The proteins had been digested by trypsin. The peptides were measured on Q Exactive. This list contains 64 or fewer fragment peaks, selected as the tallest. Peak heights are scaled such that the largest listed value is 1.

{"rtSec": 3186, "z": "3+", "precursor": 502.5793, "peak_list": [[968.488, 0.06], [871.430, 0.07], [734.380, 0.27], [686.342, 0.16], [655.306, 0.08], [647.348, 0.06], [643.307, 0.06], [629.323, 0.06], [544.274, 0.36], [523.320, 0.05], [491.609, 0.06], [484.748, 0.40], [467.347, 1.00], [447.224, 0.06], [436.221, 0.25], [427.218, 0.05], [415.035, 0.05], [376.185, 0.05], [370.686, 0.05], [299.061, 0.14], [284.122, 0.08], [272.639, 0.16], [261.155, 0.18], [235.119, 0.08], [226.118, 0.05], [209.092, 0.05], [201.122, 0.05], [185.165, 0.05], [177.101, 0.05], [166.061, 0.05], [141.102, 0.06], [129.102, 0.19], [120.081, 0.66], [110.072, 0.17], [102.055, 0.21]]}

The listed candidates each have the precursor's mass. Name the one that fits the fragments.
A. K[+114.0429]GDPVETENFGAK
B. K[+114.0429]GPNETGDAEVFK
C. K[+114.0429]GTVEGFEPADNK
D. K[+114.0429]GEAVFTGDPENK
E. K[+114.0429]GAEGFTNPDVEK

The answer is C, K[+114.0429]GTVEGFEPADNK.

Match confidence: confident
Fragment annotation: 261.16 y2 +NK; 376.19 y3 +D; 447.22 y4 +A; 544.27 y5 +P; 272.64 y5^2+; 629.32 b5; 686.34 b6 +G; 129.10 y1-H2O; 655.31 y6-H2O; 284.12 int(PAD); 102.06 imm. E; 120.08 imm. F